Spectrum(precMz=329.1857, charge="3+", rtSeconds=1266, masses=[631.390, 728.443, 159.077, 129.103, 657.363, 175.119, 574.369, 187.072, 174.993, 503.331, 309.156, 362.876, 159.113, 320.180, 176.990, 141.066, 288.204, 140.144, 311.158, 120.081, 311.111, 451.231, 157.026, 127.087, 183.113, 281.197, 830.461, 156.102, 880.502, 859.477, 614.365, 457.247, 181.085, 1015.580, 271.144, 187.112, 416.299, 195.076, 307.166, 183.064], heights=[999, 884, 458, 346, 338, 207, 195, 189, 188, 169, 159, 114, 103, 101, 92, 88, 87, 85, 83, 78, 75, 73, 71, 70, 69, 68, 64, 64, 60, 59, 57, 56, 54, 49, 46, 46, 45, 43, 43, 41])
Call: DAAPGASKLR (0.99)
Molecular formula: C41H72N14O14
Backbone bonds with an ion: 8 of 9
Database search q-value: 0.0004
Organism: Homo sapiens
Precursor neutral mass: 984.535 Da
Ion assignments: 159.077 -> a2, 175.119 -> y1, 187.072 -> b2, 288.204 -> y2, 416.299 -> y3, 503.331 -> y4, 574.369 -> y5, 614.365 -> y6-NH3, 631.390 -> y6, 728.443 -> y7

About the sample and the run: This sample is of Homo sapiens origin. Sample conditions: material: lung tumor tissue; clinical group: non-small cell lung carcinoma; extract: MHC class I immunoprecipitation (W6/32), eluted peptides. Sample preparation did not include digestion with a protease. Instrument: orbitrap.